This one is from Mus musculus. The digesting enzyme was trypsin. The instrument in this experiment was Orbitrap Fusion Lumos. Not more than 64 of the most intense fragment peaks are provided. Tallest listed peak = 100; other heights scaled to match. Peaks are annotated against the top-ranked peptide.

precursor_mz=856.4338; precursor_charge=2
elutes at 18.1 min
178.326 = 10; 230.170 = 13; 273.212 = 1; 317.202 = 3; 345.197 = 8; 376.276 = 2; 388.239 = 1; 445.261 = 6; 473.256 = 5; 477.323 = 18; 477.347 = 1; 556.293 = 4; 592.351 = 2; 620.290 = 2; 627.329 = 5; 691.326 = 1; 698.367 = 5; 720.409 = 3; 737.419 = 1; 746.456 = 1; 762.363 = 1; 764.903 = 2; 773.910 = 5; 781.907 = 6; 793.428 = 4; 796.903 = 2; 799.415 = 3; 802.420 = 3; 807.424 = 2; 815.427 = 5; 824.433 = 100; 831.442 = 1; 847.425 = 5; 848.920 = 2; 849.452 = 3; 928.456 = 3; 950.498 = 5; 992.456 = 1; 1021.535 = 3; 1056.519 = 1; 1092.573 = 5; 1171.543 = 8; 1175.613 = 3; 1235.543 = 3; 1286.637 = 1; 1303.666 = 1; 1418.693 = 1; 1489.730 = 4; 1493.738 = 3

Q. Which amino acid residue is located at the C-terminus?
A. T (threonine).

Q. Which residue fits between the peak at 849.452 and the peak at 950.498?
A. That is a gap of 101.046, so it matches threonine (T) (residue mass 101.048).

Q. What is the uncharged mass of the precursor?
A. Multiplying (m/z − 1.00728) by 2 gives a neutral mass of 1710.853 Da.

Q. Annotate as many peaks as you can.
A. 477.323 y2; 592.351 y3; 720.409 y4; 849.452 y5; 950.498 y6; 1021.535 y7; 1092.573 y8; 345.197 b1; 473.256 b2; 620.290 b3; 691.326 b4; 762.363 b5; 992.456 b7; 1235.543 b9; 796.903 b10^2+; 831.442 y5-18; 1175.613 y9-64; 1303.666 y10-64; 556.293 b3-64; 627.329 b4-64; 698.367 b5-64; 799.415 b6-64; 928.456 b7-64; 1056.519 b8-64; 1171.543 b9-64; 317.202 a1; 445.261 a2; 824.433 prec-64^2+; 847.425 prec-18^2+; 230.170 intact tag

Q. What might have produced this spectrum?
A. [+229.1629]-DQM[+15.9949]AATEQDK[+229.1629]T
How sure: 0.99